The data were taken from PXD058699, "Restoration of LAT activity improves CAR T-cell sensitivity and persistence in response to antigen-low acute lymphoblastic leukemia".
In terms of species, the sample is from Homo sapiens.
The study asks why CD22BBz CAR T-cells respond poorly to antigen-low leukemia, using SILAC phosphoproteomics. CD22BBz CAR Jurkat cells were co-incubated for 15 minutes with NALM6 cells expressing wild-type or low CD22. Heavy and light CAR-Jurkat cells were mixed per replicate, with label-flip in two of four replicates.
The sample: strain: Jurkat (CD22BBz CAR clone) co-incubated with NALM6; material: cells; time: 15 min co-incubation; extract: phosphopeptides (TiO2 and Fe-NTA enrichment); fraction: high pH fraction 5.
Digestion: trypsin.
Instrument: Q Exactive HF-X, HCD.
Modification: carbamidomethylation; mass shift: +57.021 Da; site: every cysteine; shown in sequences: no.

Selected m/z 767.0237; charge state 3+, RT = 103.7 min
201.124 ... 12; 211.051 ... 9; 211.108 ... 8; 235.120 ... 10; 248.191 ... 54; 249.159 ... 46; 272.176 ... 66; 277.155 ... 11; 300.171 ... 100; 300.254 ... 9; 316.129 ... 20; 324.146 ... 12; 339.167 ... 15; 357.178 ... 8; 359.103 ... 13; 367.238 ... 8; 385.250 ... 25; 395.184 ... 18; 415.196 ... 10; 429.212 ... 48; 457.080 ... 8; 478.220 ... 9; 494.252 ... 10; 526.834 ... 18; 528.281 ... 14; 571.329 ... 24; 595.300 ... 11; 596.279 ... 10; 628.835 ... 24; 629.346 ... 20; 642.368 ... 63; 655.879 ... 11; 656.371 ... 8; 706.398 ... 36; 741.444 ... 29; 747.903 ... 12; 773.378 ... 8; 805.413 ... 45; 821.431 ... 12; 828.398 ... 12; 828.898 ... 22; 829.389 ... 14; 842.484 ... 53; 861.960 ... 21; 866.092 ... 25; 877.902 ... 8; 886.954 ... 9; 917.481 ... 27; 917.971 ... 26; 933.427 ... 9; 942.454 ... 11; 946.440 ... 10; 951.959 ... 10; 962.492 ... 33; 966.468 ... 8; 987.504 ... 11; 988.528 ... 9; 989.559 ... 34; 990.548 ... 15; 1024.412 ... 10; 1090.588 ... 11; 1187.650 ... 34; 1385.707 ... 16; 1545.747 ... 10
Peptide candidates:
#1 LWEVQCES[Phospho]PTFTVAWHPK[Label:2H(4)] (prob. 0.99)
Formula: C103H144[2H]4N25O31PS; Error: +0.4 ppm; Intensity explained: 56%; Bonds covered: 12 of 17; Species: Homo sapiens; Precursor neutral mass: 2298.049 Da
Matched peaks: 248.191 y2 | 385.250 y3 | 571.329 y4 | 642.368 y5 | 741.444 y6 | 842.484 y7 | 989.559 y8 | 1090.588 y9 | 1187.650 y10 | 300.171 b2 | 429.212 b3 | 528.281 b4 | 367.238 y3-H2O | 628.835 y11-H3PO4²⁺ | 1385.707 y12-H3PO4 | 1545.747 y13-H3PO4 | 773.378 y13-H3PO4²⁺ | 272.176 a2 | 201.124 int. TV | 235.120 int. HP | 316.129 int. WE | 324.146 int. WH | 339.167 int. EVQ-H2O | 357.178 int. EVQ | 395.184 int. AWH | 415.196 int. WEV | 457.080 int. CES[Phospho] | 494.252 int. VAWH